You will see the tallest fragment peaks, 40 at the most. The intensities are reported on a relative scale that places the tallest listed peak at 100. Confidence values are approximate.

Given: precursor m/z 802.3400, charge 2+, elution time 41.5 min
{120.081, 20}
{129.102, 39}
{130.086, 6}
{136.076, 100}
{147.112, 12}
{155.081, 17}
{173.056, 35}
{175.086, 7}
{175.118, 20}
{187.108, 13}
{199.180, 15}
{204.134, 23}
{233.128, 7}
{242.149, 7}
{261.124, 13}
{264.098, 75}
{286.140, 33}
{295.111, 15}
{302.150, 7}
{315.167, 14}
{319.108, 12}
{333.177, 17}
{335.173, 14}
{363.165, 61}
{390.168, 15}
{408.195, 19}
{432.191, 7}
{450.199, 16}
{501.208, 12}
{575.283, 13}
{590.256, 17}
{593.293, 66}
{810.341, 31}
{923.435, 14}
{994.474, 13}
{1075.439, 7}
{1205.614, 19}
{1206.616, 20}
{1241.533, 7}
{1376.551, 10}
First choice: [Carbamyl]-GYVSC[Carbamidomethyl]ALGC[Carbamidomethyl]PYEGK
Match confidence: very likely
Other candidates: none close
Modified residues: carbamylation on the N-terminus, carbamidomethylation on C5 and carbamidomethylation on C9; Calculated monoisotopic mass: 1602.6807 Da; Mass error: -9.5 ppm; Explained intensity: 68%; Bond coverage: 10 of 13; Source protein: Hydroxymethylglutaryl-CoA lyase, mitochondrial (HMGCL, P35914); Protein positions: 166-179; Taxon: Homo sapiens; Residues whose order the peaks leave open: G1-Y2, G8-C9, P10-Y11
Ion assignments:
{120.081, 20} ?
{129.102, 39} y1-H2O
{130.086, 6} y1-NH3
{136.076, 100} immonium Y
{147.112, 12} y1
{155.081, 17} ?
{173.056, 35} ?
{175.086, 7} ?
{175.118, 20} ?
{187.108, 13} y2-NH3
{199.180, 15} ?
{204.134, 23} y2
{233.128, 7} int(PY-CO)
{242.149, 7} int(ALG)
{261.124, 13} int(PY)
{264.098, 75} b2
{286.140, 33} ?
{295.111, 15} ?
{302.150, 7} ?
{315.167, 14} y3-H2O
{319.108, 12} int(SC[Carbamidomethyl]A)
{333.177, 17} y3
{335.173, 14} a3
{363.165, 61} b3
{390.168, 15} int(PYE)
{408.195, 19} ?
{432.191, 7} b4-H2O
{450.199, 16} b4
{501.208, 12} ?
{575.283, 13} y5-H2O
{590.256, 17} ?
{593.293, 66} y5
{810.341, 31} y7
{923.435, 14} y8
{994.474, 13} y9
{1075.439, 7} ?
{1205.614, 19} ?
{1206.616, 20} ?
{1241.533, 7} y11
{1376.551, 10} ?

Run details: Organism of origin: Homo sapiens. The peptides result from digestion with trypsin. Spectra were acquired by HCD fragmentation.